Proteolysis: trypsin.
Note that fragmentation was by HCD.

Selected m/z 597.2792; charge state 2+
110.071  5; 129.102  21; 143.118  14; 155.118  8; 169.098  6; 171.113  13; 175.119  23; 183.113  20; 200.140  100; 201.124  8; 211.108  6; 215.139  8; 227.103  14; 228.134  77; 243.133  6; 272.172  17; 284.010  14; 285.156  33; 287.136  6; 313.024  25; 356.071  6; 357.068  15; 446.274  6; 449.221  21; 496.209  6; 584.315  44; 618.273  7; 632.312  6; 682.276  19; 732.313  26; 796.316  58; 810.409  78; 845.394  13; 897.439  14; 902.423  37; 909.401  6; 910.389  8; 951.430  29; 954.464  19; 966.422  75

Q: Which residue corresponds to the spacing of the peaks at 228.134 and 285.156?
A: The residue matching the gap of 57.022 is glycine (G), residue mass 57.021.

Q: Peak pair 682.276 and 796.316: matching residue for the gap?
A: Measured gap 114.040 versus residue mass 114.043: a match to asparagine (N).

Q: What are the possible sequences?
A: NLGINGEDM[+15.9949]SK
Confidence in the match: 99%

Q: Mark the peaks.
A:
a2: 200.140
b2: 228.134
y9: 966.422
y7: 796.316
y9-CH4SO: 902.423
b3: 285.156
y7-CH4SO: 732.313
y1-H2O: 129.102
y6: 682.276
int(LG-CO): 143.118
int(LG): 171.113
y6-CH4SO: 618.273
y8: 909.401
b2-NH3: 211.108
y4: 496.209

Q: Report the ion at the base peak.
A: m/z: 200.140 | Ion: a2 | Description: the first 2 residues (NL), charge 1+, minus CO

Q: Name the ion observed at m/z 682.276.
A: m/z 682.276 is y6: the last 6 residues (GEDMSK), charge 1+.

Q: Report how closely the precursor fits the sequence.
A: The theoretical m/z is 597.2770, which gives an error of +3.7 ppm.

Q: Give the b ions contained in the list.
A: b2 and b3.